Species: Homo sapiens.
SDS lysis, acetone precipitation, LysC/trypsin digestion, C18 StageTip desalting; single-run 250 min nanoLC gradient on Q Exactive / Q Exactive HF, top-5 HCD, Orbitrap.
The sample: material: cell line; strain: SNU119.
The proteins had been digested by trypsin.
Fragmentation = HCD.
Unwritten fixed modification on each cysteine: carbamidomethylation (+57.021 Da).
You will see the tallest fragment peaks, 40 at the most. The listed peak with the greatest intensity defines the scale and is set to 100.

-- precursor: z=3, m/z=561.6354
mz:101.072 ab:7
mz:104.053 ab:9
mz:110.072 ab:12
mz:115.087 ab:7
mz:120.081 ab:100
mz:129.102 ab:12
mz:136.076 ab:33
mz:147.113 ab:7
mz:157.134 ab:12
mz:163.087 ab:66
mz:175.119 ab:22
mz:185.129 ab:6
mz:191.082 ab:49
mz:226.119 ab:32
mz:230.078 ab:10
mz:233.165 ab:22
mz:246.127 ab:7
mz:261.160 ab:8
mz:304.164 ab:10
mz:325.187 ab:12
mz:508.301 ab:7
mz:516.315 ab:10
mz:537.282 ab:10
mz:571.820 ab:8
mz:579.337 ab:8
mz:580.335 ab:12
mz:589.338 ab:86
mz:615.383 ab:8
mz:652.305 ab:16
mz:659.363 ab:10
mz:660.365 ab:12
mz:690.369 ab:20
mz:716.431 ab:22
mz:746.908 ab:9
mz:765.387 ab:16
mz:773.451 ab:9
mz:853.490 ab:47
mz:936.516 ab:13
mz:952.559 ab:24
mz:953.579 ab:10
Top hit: [Carbamyl]-FLSDPQVHTVLVER, probability 99%
Calculated monoisotopic mass: 1681.8788 Da
Precursor error: +3.3 ppm
Matched intensity: 69%
Observed mass: 1681.884 Da
Stretches of unproven order: S3-D4, P5-Q6, L11-V12
Annotation:
ion	m/z
imm(Q)	101.072
imm(H)	110.072
imm(F)	120.081
a1	163.087
y1	175.119
b1	191.082
internal-PQ	226.119
b2	304.164
internal-PQV	325.187
y4	516.315
y10-H2O^2	580.335
y10^2	589.338
y5	615.383
b12^2	690.369
y6	716.431
y13^2	746.908
y7	853.490
y8	952.559